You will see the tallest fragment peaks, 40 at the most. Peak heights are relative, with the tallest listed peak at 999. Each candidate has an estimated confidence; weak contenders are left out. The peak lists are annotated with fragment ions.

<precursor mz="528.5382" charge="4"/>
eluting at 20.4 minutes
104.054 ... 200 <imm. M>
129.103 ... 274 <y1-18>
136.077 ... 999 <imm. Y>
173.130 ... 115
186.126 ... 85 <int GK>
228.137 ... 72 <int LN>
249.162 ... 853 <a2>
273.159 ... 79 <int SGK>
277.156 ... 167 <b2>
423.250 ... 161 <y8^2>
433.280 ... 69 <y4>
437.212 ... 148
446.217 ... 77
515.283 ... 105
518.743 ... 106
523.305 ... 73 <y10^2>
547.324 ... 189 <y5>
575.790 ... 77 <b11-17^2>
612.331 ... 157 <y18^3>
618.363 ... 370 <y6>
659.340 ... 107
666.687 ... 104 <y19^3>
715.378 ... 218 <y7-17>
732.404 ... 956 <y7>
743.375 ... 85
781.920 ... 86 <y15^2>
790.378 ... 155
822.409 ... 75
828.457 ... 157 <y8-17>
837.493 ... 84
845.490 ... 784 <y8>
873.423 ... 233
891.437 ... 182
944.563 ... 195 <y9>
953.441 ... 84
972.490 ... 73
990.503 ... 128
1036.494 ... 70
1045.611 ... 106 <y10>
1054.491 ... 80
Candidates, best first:
  LYSGKIESGMTVLNANTGKK (0.99)
Mods: none
Formula: C91H155N25O30S
Monoisotopic mass: 2110.1092 Da
Precursor error: +6.8 ppm
Backbone bonds with an ion: 10 of 19
From protein: Elongation factor G (fusA, A0A4P6HNU5)
Location: 331-350

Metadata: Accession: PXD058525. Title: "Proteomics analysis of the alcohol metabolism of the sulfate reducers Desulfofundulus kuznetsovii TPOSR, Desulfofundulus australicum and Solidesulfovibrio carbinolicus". Sample details: material: cells; genotype: wild type; treatment: electron donor: ethanol; dose: 20 mM; medium: sulfate basal medium with cobalt and vitamin B12; time: mid-exponential phase. Proteolysis was carried out with trypsin. These are HCD spectra acquired on Orbitrap Exploris 480.